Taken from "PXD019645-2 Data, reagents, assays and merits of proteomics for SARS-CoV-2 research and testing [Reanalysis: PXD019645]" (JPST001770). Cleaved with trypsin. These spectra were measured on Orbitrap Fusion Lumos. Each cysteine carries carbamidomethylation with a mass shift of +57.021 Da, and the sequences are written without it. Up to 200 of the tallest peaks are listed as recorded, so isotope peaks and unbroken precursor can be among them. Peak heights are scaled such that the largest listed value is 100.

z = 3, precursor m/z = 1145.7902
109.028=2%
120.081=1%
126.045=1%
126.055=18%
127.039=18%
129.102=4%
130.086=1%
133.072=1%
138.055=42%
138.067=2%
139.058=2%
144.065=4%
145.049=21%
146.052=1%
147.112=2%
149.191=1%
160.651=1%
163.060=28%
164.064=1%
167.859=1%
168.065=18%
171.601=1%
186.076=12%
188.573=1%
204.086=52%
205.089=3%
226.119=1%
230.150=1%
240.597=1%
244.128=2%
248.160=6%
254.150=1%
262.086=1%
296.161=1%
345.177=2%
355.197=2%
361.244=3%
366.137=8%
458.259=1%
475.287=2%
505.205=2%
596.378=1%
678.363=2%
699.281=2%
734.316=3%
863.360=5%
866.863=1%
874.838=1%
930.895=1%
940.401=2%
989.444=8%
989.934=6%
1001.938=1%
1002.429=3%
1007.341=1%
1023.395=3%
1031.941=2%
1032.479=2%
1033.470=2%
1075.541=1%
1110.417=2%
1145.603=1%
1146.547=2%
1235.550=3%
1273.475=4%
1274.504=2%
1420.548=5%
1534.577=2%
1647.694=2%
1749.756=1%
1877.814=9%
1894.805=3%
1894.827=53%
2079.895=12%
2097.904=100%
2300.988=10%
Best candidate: KDTCTQECSYFN(+1540.53)ITK
Certainty: very likely
Close rivals: -
Formula: C137H219N23O74S2
Calculated mass: 3434.3522 Da
Backbone bonds with an ion: 12 of 14
Matched peaks: y1 at 147.112; y2 at 248.160; y3 at 361.244; y4 at 475.287; y8 at 1032.479; b2 at 244.128; b3 at 345.177; b4 at 505.205; b6 at 734.316; b7 at 863.360; b8 at 1023.395; b9 at 1110.417; b10 at 1273.475; b11 at 1420.548; b12 at 1534.577; b13 at 1647.694; y1-H2O at 129.102; y1-NH3 at 130.086; y2-H2O at 230.150; y4-NH3 at 458.259; b2-H2O at 226.119; HexNAc fragment oxonium at 138.055; HexNAc fragment oxonium at 144.065; HexNAc-2H2O oxonium at 168.065; HexNAc-H2O oxonium at 186.076; HexNAc oxonium at 204.086; HexHexNAc oxonium at 366.137; Y0 at 1894.827; Y1 at 2097.904; Y2 at 2300.988; TC internal at 262.086; HexNAc fragment oxonium iso1 at 139.058; HexNAc oxonium iso1 at 205.089